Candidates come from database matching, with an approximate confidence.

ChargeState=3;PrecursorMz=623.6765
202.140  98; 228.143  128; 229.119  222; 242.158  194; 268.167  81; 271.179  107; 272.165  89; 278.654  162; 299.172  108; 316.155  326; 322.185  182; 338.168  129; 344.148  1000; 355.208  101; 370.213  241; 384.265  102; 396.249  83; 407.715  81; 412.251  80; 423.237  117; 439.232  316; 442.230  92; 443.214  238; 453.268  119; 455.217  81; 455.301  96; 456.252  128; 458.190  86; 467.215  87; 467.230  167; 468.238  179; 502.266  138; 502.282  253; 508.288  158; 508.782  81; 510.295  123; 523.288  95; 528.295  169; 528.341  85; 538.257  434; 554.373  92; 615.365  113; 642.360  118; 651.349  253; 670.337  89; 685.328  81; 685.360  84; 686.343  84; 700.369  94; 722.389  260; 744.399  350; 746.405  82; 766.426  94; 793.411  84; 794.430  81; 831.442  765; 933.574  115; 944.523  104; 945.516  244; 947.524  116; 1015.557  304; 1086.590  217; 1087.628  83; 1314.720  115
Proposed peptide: IDDLVGGLAALSELHAFK (0.99)
Elemental formula: C85H137N21O26 | Precursor mass error: +1.8 ppm | Intensity explained: 42% | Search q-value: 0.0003 | Residues whose order the peaks leave open: I1-D2, L4-G7, H15-K18
Annotated peaks:
mz,ion
344.148,b3
831.442,y7
744.399,y6
316.155,a3
1015.557,y9
502.282,y4
443.214,internal DDLV
229.119,b2
1086.590,y10
467.230,internal SELH
508.288,y9²⁺
615.365,y5
299.172,internal GGLA
944.523,y8
670.337,b7
407.715,y7-NH3²⁺

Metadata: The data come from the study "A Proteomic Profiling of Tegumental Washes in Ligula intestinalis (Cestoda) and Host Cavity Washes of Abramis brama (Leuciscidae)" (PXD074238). Experimental condition: extract: PBS wash with protease inhibitors. Proteins were cut into peptides with trypsin. MS/MS acquired on timsTOF Pro.